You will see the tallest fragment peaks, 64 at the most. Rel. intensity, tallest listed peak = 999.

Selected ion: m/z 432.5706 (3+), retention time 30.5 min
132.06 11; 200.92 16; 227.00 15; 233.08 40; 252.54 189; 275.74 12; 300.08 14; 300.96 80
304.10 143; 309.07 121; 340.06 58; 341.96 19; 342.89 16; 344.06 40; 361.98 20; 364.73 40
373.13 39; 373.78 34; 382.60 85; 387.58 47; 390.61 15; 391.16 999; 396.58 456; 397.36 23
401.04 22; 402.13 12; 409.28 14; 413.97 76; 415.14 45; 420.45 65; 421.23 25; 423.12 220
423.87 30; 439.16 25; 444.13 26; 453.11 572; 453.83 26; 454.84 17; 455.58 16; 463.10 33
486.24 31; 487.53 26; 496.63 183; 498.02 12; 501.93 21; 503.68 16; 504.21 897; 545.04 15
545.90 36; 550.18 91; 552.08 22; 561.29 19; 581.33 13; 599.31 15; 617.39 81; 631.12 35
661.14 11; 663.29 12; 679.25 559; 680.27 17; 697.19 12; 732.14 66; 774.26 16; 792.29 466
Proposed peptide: HLGLEEIISER, probability 99%
Formula: C56H94N16O19
Error: +1.4 ppm
Bond coverage: 5 of 10
Species: Halobacterium salinarum
Measured neutral mass: 1294.690 Da
Explained peaks: 233.08 -> b(2)-H2O, 252.54 -> y(4)++, 304.10 -> y(2), 309.07 -> y(5)++, 340.06 -> b(6)++, 373.13 -> y(3)-H2O, 373.78 -> y(6)++, 391.16 -> y(3), 396.58 -> b(7)++, 453.11 -> b(8)++, 496.63 -> b(9)++, 504.21 -> y(4), 550.18 -> b(5), 617.39 -> y(5), 679.25 -> b(6), 680.27 -> b(6) M+1, 792.29 -> b(7)

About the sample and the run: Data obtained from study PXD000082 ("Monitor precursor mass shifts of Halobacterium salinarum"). The study covers Halobacterium salinarum and Homo sapiens. The study monitors systematic precursor mass shifts in high-resolution LC-MS/MS proteomics data, using tryptic digests of Halobacterium salinarum NRC-1 lysates, including a gas vesicle-depleted lysate, and human lung adenocarcinoma cell line lysates. This run is a gas vesicle-depleted lysate of H. salinarum NRC-1. The sample: strain: NRC-1; material: gas vesicle-depleted cell lysate; medium: complex Halobacterium medium with trace metals (CM+). The digest was prepared with trypsin. Mass spectrometer: LTQ Orbitrap. Fragmentation method: CID. Fragment masses are of low resolution, good to about 0.5 m/z.